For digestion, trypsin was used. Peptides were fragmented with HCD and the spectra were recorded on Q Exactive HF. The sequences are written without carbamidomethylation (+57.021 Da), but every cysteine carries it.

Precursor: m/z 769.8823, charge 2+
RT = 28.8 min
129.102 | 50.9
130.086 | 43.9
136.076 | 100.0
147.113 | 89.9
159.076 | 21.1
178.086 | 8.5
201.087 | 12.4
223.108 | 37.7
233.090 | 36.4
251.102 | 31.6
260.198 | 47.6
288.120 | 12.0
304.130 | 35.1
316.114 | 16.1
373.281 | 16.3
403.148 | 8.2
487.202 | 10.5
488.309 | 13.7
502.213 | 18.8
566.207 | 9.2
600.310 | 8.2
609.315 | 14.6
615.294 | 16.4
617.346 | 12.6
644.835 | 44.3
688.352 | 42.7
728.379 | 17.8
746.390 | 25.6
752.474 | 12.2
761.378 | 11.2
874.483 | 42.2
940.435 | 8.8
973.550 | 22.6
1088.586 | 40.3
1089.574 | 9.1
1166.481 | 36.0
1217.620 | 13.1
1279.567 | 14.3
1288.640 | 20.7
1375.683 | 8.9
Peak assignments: 147.113: y1; 260.198: y2; 373.281: y3; 488.309: y4; 617.346: y5; 746.390: y6; 874.483: y7; 973.550: y8; 1088.586: y9; 1217.620: y10; 609.315: y10^2; 1288.640: y11; 644.835: y11^2; 1375.683: y12; 688.352: y12^2; 251.102: b2; 566.207: b5; 1166.481: b10; 1279.567: b11; 129.102: y1-H2O; 130.086: y1-NH3; 728.379: y6-H2O; 600.310: y10-H2O^2; 233.090: b2-H2O; 304.130: b3-H2O; 223.108: a2; 761.378: precursor-NH3^2; 159.076: int. SA; 201.087: int. AE; 288.120: int. SAE; 316.114: int. AED; 403.148: int. SAED; 487.202: int. EEDI; 502.213: int. KEED; 136.076: immonium Y
Candidates, best first:
1) YSAEDVKEEDILK, probability 99%
Modifications: none
Calculated mass: 1537.7512 Da
Bond coverage: 12 of 12
Stretches of unproven order: none